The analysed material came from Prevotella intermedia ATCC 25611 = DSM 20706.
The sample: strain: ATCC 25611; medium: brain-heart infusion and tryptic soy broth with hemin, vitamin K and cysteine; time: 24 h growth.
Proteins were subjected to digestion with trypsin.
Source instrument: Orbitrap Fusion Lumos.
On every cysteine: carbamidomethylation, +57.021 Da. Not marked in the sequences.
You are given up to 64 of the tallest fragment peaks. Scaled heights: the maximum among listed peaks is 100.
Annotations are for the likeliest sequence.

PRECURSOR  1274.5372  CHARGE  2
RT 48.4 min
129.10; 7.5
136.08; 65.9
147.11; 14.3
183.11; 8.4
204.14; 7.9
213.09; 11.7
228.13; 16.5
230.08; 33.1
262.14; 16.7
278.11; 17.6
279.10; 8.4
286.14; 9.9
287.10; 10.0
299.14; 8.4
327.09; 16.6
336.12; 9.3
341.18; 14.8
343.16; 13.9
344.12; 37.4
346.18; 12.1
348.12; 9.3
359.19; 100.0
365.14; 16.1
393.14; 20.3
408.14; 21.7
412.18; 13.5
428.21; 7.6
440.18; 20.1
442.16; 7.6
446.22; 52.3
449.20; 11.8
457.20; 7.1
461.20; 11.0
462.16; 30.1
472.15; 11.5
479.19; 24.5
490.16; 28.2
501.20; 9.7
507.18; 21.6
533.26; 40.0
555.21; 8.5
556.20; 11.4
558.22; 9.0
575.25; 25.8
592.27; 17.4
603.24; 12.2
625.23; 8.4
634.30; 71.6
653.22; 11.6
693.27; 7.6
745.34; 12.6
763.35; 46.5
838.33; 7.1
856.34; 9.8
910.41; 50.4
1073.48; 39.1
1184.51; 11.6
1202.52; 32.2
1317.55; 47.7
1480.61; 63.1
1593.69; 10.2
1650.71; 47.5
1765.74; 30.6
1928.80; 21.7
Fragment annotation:
129.10	y1-H2O+
136.08	immonium Y
147.11	y1+
213.09	internal-PD
228.13	b2+
230.08	internal-ND
262.14	y2+
278.11	internal-GGY
279.10	internal-YD
286.14	internal-DGL
287.10	internal-NDG
336.12	internal-YDG
341.18	y3-H2O+
343.16	b3+
344.12	internal-NDGG
359.19	y3+
393.14	internal-DGGY
408.14	internal-YDE
428.21	y4-H2O+
440.18	b5-NH3+
442.16	internal-YYD
446.22	y4+
449.20	internal-YDGL
457.20	b5+
533.26	y5+
555.21	internal-DEYF
603.24	b6-NH3+
634.30	y6+
745.34	y7-H2O+
763.35	y7+
910.41	y8+
1073.48	y9+
1184.51	y10-H2O+
1202.52	y10+
1317.55	y11+
1480.61	y12+
1593.69	y13+
1650.71	y14+
1765.74	y15+
1928.80	y16+
Match: INDGGYYDGLYDEYFETSSPDK
Conf.: 99%
Modified residues: none | Formula: C114H154N24O43 | Backbone bonds with an ion: 19 of 21 | Observed mass: 2547.060 Da | Order taken from the database: I1-N2